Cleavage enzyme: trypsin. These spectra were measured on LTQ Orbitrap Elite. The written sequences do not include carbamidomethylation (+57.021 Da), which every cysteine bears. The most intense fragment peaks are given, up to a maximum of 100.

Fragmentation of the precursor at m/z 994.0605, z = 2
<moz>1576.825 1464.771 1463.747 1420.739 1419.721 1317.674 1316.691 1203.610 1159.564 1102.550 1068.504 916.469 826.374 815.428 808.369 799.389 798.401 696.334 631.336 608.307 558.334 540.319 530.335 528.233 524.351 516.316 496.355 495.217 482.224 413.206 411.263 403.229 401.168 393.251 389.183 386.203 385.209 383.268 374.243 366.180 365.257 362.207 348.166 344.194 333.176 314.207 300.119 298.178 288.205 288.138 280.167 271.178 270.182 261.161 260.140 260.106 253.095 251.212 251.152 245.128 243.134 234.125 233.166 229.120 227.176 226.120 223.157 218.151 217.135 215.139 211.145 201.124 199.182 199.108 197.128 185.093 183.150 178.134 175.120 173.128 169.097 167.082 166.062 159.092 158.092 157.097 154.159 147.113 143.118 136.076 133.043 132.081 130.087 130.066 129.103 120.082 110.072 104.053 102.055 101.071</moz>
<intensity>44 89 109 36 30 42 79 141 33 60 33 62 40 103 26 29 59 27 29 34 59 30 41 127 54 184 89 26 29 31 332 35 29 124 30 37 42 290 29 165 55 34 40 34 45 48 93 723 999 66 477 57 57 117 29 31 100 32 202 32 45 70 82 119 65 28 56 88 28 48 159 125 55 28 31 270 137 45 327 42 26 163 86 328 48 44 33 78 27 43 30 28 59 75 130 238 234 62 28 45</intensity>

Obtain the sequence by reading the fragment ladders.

For precursor m/z 994.0605 and charge 2+: neutral mass 1986.106 Da.

y series, C-terminal end first, starting from the mass of water plus a proton (19.018):
y1 175.120: +156.102 = R
y2 288.205: +113.085 = L/I
y3 403.229: +115.024 = D
y4 516.316: +113.087 = L/I
y5 631.336: +115.020 = D
y7 815.428: +184.092 = a mass that would fit P + S
y8 916.469: +101.041 = T
y9 1102.550: +186.081 = W
y10 1203.610: +101.060 = T
y11 1316.691: +113.081 = L/I
y12 1463.747: +147.056 = F
y13 1576.825: +113.078 = L/I
What is left from the last y ion to MH+: 410.29 = a gap of unknown composition

b ladder from the N-terminus, baseline proton = 1.007:
b2 211.145: +210.138 = a mass that would fit L/I + P
b3 298.178: +87.033 = S
b4 411.263: +113.085 = L/I
b5 524.351: +113.088 = L/I

These steps get as far as <210.138>SLLFLTWT<184.092>DLDLR, leaving the gaps open. Each L may be isoleucine.

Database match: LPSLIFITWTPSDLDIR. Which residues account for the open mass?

LP accounts for the 210.138 gap (calc. 210.137).
PS accounts for the 184.092 gap (calc. 184.085).
Total: 1986.083 Da calculated, 1986.106 Da from the precursor.

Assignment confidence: very high, 99%
Assigned peaks:
288.21 → y2+
298.18 → b3+
280.17 → b3-H2O+
411.26 → b4+
159.09 → Imm-W
175.12 → y1+
383.27 → a4+
185.09 → int. PS
120.08 → Imm-F
516.32 → y4+
167.08 → int. PS-H2O
211.15 → b2+
1203.61 → y10+
183.15 → a2+
528.23 → int. PSDLD
201.12 → int. SL
393.25 → b4-H2O+
229.12 → int. DL
261.16 → int. IF
1463.75 → y12+
815.43 → y7+
300.12 → int. PSD
496.36 → a5+
233.17 → int. IF-CO
1316.69 → y11+
288.14 → int. TW
227.18 → int. LI
916.47 → y8+
1102.55 → y9+
558.33 → int. PSLIF
798.40 → y7-NH3+
270.18 → a3+
271.18 → y2-NH3+
199.18 → int. LI-CO
524.35 → b5+
215.14 → int. IT
314.21 → int. SLI
158.09 → y1-NH3+
157.10 → int. PS-CO
1576.83 → y13+
173.13 → int. SL-CO
386.20 → y3-NH3+
403.23 → y3+
362.21 → int. FIT
197.13 → int. IT-H2O
413.21 → int. PSDL
389.18 → int. TWT
374.24 → int. LIF
631.34 → y5+
401.17 → int. TPSD
260.14 → int. TW-CO
199.11 → int. TP